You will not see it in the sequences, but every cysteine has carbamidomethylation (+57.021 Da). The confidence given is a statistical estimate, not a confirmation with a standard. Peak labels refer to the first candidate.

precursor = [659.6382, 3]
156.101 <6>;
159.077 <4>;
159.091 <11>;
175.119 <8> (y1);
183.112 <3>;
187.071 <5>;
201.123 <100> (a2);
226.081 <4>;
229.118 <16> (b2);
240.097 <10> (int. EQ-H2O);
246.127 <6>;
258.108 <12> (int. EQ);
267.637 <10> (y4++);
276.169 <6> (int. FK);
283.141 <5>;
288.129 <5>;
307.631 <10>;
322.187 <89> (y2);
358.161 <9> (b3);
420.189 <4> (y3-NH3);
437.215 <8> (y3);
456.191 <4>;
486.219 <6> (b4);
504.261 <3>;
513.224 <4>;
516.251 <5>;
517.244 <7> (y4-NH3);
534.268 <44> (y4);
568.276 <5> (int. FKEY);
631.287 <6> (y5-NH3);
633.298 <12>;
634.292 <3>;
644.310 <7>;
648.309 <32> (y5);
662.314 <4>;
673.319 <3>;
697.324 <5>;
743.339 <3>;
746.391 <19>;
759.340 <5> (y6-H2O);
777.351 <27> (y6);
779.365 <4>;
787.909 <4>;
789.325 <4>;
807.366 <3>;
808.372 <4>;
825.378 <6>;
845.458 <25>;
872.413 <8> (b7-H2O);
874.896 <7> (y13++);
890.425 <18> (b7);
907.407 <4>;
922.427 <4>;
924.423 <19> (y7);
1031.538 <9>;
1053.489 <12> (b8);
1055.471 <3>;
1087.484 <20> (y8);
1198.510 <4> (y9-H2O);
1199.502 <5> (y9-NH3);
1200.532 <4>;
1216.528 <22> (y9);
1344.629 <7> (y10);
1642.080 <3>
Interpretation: DIEQFKEYFENPDFR (confidence 99%)
Modified residues: none
Theoretical neutral mass: 1975.8952 Da
Mass error: -1.2 ppm
Bond coverage: 13 of 14
From protein: Elongator complex protein 3 (ELP3, Q02908)
Taxon: Saccharomyces cerevisiae
Observed mass: 1975.893 Da
Residues the ladder does not order: D1-I2

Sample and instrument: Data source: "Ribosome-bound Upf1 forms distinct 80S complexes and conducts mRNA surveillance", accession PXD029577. The sample material stems from Saccharomyces cerevisiae. The sample: method: Orbitrap Fusion Lumos, C-terminal FLAG tag dataset. Proteins were subjected to digestion with trypsin.